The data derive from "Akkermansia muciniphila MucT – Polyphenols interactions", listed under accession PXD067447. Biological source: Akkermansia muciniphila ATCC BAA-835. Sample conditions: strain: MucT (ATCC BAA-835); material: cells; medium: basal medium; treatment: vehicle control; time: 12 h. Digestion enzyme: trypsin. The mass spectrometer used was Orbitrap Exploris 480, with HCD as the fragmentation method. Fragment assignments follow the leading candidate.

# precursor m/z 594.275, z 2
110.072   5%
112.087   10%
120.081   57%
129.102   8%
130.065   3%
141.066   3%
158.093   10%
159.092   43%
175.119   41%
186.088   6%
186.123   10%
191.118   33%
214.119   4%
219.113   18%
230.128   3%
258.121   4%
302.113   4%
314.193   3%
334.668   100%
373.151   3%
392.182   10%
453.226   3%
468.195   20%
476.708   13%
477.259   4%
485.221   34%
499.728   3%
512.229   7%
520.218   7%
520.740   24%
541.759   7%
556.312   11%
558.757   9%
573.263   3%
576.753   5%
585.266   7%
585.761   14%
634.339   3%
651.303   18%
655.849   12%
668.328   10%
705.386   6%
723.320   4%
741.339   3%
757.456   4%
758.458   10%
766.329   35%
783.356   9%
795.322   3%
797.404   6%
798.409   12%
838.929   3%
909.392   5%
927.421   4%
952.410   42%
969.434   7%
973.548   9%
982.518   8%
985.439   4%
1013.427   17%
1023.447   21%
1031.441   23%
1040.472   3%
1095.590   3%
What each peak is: y1 +R = 175.119, y4 +C[+71.0371]YR = 668.328, y4^2+ = 334.668, y5 +D = 783.356, y5^2+ = 392.182, y6 +W = 969.434, y6^2+ = 485.221, y7 +A = 1040.472, y7^2+ = 520.740, b2 +FA = 219.113, b4 +WD = 520.218, b7 +C[+71.0371]YR = 1013.427, y1-NH3 = 158.093, y2-NH3 = 314.193, y3-NH3 = 477.259, y4-NH3 = 651.303, y5-NH3 = 766.329, y6-NH3 = 952.410, y6-NH3^2+ = 476.708, y7-NH3 = 1023.447, y7-NH3^2+ = 512.229, a2 = 191.118, a7 = 985.439, p-H2O^2+ = 585.266, p-NH3^2+ = 585.761, int. AW-CO = 230.128, int. AW = 258.121, int. WD = 302.113, int. AWD = 373.151, immonium R-NH3 = 112.087, immonium F = 120.081, immonium W = 159.092
Match: FAWDC[+71.0371]YRR
Probability correct: 0.75
Other possibilities: none in contention
Precursor neutral mass: 1186.535 Da